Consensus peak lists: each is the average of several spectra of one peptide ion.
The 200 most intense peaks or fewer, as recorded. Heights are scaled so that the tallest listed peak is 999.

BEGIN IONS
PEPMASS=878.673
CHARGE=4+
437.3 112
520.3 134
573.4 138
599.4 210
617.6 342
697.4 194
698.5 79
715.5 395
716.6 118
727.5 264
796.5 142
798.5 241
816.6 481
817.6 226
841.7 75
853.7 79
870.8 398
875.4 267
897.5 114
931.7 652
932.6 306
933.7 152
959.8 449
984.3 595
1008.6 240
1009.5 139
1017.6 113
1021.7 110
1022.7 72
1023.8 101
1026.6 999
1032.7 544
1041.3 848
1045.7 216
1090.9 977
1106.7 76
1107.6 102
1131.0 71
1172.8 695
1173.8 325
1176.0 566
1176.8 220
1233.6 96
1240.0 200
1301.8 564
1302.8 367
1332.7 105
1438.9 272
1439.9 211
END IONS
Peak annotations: y(7) at 715.5 | y(8) at 816.6 | y(9) at 931.7 | y(11) at 1172.8 | y(12) at 1301.8 | y(16)^2 at 870.8 | y(18)^2 at 984.3 | y(19)^2 at 1041.3 | y(20)^2 at 1090.9 | y(20)^3 at 727.5 | y(22)^2 at 1176.0 | y(23)^2 at 1240.0 | y(26)^3 at 959.8 | b(7) at 897.5 | b(10) at 1233.6 | b(10)^2 at 617.6 | b(11) at 1332.7 | y(7)-H2O at 697.4 | y(21)-H2O^2 at 1131.0 | b(4)-NH3 at 520.3 | y(28)^3 or y(10)-H2O at 1026.6 | y(13) or y(26)^2 at 1438.9 | y(7)-H2O M+1 at 698.5 | y(8) M+1 at 817.6 | y(9) M+1 at 932.6 | y(11) M+1 at 1173.8 | y(12) M+1 at 1302.8
First choice: C(+57.02)FQTVTC(+57.02)HQAVVNNLDDAHEQIDTAIATALR, probability 0.99
PTMs: carbamidomethylation on C1 and carbamidomethylation on C7
Elemental formula: C147H235N45O51S2
Monoisotopic mass: 3510.6620 Da
Share of listed intensity explained: 74%
Bond coverage: 14 of 30
Order not fixed by the main ion series: C1-V5, T6-C7, N14-L15, D16-H19, Q21-I22, A25-R31

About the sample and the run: This one is from Zea mays. Peptide fragmentation: HCD. Expect fragment mass errors of up to 0.5 m/z.